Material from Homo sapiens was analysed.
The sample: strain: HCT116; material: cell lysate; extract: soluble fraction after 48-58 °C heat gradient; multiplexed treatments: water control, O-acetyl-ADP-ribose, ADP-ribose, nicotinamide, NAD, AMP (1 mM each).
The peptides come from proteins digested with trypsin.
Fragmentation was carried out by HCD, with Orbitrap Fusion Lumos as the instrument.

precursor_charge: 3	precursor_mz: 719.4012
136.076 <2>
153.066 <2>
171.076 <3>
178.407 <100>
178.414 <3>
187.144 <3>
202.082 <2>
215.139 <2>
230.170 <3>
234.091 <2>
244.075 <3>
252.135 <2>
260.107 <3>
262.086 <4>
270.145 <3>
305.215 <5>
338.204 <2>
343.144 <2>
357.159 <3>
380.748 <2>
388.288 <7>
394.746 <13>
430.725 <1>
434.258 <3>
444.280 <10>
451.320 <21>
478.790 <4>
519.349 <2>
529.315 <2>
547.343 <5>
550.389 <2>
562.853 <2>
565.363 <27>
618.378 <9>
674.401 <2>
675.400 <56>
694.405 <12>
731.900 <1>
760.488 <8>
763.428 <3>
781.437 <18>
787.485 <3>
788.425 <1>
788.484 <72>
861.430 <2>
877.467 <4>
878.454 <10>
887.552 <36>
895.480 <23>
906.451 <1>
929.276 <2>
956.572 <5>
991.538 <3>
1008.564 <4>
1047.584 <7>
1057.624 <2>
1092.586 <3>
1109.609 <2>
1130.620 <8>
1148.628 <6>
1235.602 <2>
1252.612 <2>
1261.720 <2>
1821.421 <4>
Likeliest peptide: [+304.2071]-ELAGIVC[+57.0215]TLNSENK[+304.2071]
Estimated probability: 99%
Modifications: a TMTpro tag on the N-terminus, carbamidomethylation on C7 and a TMTpro tag on K14
Chemical formula: C80[13C]14H160N20[15N]4O30S
Theoretical neutral mass: 2155.1804 Da
Mass error: +0.6 ppm
Bonds covered: 13 of 13
Species: Homo sapiens
Observed mass: 2155.182 Da
Stretches of unproven order: none
Assignments:
451.320  y1
565.363  y2
694.405  y3
781.437  y4
895.480  y5
1008.564  y6
1109.609  y7
434.258  b1
547.343  b2
618.378  b3
675.400  b4
788.484  b5
887.552  b6
1047.584  b7
1148.628  b8
1261.720  b9
763.428  y4-H2O
877.467  y5-H2O
878.454  y5-NH3
991.538  y6-NH3
1092.586  y7-NH3
1252.612  y8-NH3
1130.620  b8-H2O
519.349  a2
760.488  a5
187.144  TL-CO internal
202.082  NS internal
215.139  TL internal
234.091  C[+57.0215]T-CO internal
244.075  C[+57.0215]T-H2O internal
260.107  VC[+57.0215] internal
262.086  C[+57.0215]T internal
305.215  tag ion